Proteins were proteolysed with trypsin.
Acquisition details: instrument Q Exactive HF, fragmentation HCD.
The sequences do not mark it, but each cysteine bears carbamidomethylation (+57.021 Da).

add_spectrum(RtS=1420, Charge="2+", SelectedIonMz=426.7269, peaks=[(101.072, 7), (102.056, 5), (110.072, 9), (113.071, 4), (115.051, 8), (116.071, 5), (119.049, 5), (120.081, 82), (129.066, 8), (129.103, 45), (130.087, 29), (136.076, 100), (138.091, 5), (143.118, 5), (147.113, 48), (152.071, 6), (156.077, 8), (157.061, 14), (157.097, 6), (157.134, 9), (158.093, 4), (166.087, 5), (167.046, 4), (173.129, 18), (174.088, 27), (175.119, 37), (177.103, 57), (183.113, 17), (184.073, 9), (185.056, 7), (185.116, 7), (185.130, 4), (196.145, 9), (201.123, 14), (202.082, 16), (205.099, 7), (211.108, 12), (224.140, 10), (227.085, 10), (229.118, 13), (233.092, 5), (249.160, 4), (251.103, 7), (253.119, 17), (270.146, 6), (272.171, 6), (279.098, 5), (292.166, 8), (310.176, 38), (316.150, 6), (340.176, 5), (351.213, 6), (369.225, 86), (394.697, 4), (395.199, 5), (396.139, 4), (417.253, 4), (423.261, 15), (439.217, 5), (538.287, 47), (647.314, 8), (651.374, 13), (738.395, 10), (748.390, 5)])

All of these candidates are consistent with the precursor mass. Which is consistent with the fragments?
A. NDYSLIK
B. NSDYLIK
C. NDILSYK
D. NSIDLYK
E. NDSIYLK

It's D: NSIDLYK. Matched b and y ion counts: 2 for A, 4 for B, 3 for C, 6 for D and 3 for E.

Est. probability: 99%
Annotation:
| m/z | ion |
|---|---|
| 129.103 | y1-H2O |
| 130.087 | y1-NH3 |
| 136.076 | imm(Y) |
| 147.113 | y1 |
| 174.088 | a2 |
| 184.073 | b2-H2O |
| 185.056 | b2-NH3 |
| 202.082 | b2 |
| 292.166 | y2-H2O |
| 310.176 | y2 |
| 316.150 | internal SID |
| 423.261 | y3 |
| 538.287 | y4 |
| 651.374 | y5 |